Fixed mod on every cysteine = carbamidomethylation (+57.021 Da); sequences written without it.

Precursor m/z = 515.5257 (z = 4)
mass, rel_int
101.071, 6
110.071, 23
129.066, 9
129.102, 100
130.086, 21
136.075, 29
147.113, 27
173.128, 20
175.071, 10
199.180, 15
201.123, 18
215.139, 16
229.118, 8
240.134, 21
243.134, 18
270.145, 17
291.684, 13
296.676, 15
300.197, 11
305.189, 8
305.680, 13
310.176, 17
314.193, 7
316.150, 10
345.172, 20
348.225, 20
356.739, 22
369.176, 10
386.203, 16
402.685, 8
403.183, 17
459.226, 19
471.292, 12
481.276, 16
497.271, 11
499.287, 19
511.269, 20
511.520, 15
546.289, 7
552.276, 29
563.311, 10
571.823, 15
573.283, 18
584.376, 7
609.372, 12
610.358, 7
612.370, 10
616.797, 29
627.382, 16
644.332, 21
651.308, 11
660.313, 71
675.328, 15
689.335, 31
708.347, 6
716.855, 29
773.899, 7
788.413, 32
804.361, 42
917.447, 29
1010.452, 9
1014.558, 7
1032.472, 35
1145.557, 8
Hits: {"KGAEKLLSSLDIDHNQYK": "99%"}
Mods: none
Molecular formula: C90H147N25O30
Calculated monoisotopic mass: 2058.0746 Da
Error: -0.4 ppm
Matched intensity: 76%
Bonds covered: 13 of 17
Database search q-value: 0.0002
Matched peaks: 129.102: y1-18; 660.313: y11^2+; 804.361: y6; 1032.472: y8; 689.335: y5; 716.855: y12^2+; 136.075: Y immonium; 616.797: y10^2+; 917.447: y7; 552.276: y4; 147.113: y1; 110.071: H immonium; 130.086: y1-17; 644.332: y17^3+; 240.134: b3-17; 511.269: parent-17^4+; 173.128: internal LS-28; 345.172: y5^2+; 459.226: y7^2+; 573.283: y9^2+; 201.123: internal LS; 403.183: internal SSLD; 310.176: y2; 386.203: b4; 627.382: b6; 571.823: b11^2+; 511.520: parent-17^4+ isotope; 305.680: b6-17^2+; 609.372: b6-18; 651.308: y11-18^2+; 497.271: b5-17; 369.176: b4-17; 316.150: internal SLD; 175.071: internal SS; 563.311: b11-17^2+; 129.066: internal GA; 229.118: internal LD; 1145.557: y9; 305.189: b6-18^2+; 402.685: y6^2+; 610.358: b6-17; 314.193: b6^2+; 708.347: y12-17^2+; 101.071: Q immonium

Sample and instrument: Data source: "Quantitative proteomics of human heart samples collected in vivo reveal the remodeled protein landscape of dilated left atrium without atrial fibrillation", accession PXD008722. In terms of species, the sample is from Homo sapiens. Recorded for this sample: material: right atrium biopsy; clinical group: mitral valve regurgitation; fraction: 8. Proteolysis was carried out with trypsin. Which instrument and fragmentation? Q Exactive and HCD.